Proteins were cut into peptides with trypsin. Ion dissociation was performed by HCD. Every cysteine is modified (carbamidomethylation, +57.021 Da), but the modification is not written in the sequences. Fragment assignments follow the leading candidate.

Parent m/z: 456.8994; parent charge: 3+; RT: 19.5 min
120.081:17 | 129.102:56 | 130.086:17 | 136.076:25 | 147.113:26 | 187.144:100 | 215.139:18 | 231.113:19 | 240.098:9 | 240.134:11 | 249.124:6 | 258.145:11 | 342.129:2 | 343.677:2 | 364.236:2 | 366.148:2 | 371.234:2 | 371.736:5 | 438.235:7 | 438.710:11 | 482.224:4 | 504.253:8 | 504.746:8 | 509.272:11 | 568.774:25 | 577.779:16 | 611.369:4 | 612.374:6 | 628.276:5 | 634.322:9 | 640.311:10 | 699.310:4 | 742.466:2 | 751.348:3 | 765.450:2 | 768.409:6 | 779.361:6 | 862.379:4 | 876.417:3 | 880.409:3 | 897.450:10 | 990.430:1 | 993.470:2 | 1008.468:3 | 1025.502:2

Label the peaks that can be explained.
ion	m/z
y1	147.113
y3	438.235
y4	509.272
y5	640.311
y6	768.409
y7	897.450
y8	1025.502
y9^2	577.779
y10^2	634.322
b2	215.139
y1-H2O	129.102
y1-NH3	130.086
y2-NH3	258.145
y8-H2O^2	504.253
y8-NH3^2	504.746
y9-H2O^2	568.774
a2	187.144
MAY internal	366.148
imm. Y	136.076

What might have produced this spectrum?
TLEQEKMAYQK (prob. 99%)